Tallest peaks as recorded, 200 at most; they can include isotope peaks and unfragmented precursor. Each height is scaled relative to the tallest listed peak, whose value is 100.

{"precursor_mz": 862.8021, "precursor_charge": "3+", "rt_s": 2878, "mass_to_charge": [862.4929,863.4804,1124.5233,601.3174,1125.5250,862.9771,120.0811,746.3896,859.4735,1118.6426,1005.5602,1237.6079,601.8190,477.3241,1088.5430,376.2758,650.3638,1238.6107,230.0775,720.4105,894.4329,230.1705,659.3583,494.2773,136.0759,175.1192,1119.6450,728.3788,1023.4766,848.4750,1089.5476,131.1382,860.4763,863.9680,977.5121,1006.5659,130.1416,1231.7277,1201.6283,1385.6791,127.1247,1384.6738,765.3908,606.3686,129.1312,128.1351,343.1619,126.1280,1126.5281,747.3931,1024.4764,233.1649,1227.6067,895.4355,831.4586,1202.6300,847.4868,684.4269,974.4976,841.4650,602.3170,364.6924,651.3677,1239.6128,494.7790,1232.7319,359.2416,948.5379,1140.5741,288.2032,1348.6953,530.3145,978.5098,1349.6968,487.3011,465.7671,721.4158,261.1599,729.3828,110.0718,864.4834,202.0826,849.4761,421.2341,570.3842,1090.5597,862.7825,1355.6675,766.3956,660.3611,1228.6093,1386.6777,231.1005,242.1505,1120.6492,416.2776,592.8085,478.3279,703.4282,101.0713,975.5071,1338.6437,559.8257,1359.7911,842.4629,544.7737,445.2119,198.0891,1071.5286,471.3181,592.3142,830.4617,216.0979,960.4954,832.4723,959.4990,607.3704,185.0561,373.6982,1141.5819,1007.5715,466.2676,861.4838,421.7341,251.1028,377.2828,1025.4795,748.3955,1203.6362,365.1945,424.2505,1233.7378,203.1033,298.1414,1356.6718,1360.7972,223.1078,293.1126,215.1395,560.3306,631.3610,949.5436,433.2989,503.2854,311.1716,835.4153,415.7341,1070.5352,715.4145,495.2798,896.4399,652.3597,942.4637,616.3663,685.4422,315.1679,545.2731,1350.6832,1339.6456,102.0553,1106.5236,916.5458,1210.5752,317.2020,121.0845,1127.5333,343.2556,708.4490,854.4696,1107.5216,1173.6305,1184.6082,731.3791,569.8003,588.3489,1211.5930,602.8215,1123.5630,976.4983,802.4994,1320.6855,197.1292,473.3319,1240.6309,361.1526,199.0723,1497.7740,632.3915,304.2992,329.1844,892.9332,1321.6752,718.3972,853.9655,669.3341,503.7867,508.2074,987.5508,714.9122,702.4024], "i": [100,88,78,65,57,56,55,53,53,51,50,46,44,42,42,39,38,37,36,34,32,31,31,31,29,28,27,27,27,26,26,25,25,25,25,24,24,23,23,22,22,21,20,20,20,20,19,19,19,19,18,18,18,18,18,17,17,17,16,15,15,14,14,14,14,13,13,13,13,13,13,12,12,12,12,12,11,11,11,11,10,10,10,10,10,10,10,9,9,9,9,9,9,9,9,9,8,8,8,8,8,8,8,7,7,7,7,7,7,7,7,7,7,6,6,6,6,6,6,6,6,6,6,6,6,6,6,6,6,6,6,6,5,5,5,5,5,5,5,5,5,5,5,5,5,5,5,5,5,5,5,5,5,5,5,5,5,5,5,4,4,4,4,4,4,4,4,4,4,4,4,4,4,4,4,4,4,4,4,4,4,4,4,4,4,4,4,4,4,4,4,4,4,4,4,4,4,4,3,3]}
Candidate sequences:
1. [TMT6plex]-LQVNYTGLIQSYEQNETK[TMT6plex] (prob. 99%)
PTMs: a TMT 6/10/11-plex tag on the N-terminus and a TMT 6/10/11-plex tag on K18; Molecular formula: C109[13C]8H186N26[15N]2O37; Calculated monoisotopic mass: 2585.3743 Da; Precursor mass error: +3.9 ppm; Bond coverage: 17 of 17; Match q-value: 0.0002; Observed mass: 2585.384 Da
Ions assigned: 101.0713 -> imm. Q | 102.0553 -> imm. E | 126.1280 -> reporter | 127.1247 -> reporter | 128.1351 -> reporter | 129.1312 -> reporter | 130.1416 -> reporter | 131.1382 -> reporter | 136.0759 -> imm. Y | 230.1705 -> cleaved tag | 311.1716 -> int IQS-H2O | 329.1844 -> int IQS | 343.2556 -> b(1) | 376.2758 -> y(1) | 377.2828 -> y(1) isotope | 415.7341 -> y(5)-H2O^2 | 471.3181 -> b(2) | 477.3241 -> y(2) | 478.3279 -> y(2) isotope | 508.2074 -> int QSYE | 570.3842 -> b(3) | 606.3686 -> y(3) | 607.3704 -> y(3) isotope | 669.3341 -> y(9)-H2O^2 | 684.4269 -> b(4) | 702.4024 -> y(4)-H2O | 720.4105 -> y(4) | 721.4158 -> y(4) isotope | 830.4617 -> b(5)-NH3 | 847.4868 -> b(5) | 848.4750 -> y(5) | 849.4761 -> y(5) isotope | 948.5379 -> b(6) | 949.5436 -> b(6) isotope | 959.4990 -> y(6)-H2O | 960.4954 -> y(6)-NH3 | 977.5121 -> y(6) | 978.5098 -> y(6) isotope | 987.5508 -> b(7)-H2O | 1005.5602 -> b(7) | 1006.5659 -> b(7) isotope | 1007.5715 -> b(7) 2nd isotope | 1118.6426 -> b(8) | 1119.6450 -> b(8) isotope | 1120.6492 -> b(8) 2nd isotope | 1140.5741 -> y(7) | 1141.5819 -> y(7) isotope | 1210.5752 -> y(8)-NH3 | 1227.6067 -> y(8) | 1228.6093 -> y(8) isotope | 1231.7277 -> b(9) | 1232.7319 -> b(9) isotope | 1233.7378 -> b(9) 2nd isotope | 1338.6437 -> y(9)-NH3 | 1339.6456 -> y(9)-NH3 isotope | 1355.6675 -> y(9) | 1356.6718 -> y(9) isotope | 1359.7911 -> b(10) | 1360.7972 -> b(10) isotope

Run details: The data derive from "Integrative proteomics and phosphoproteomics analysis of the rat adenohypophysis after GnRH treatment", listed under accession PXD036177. The sample was taken from Rattus norvegicus. Conditions of this sample: material: adenohypophysis; multiplexed conditions: negative control and GnRH (gonadorelin) treated. Proteins were digested with trypsin. The peptide ions were fragmented by HCD; the mass spectrometer was Q Exactive HF.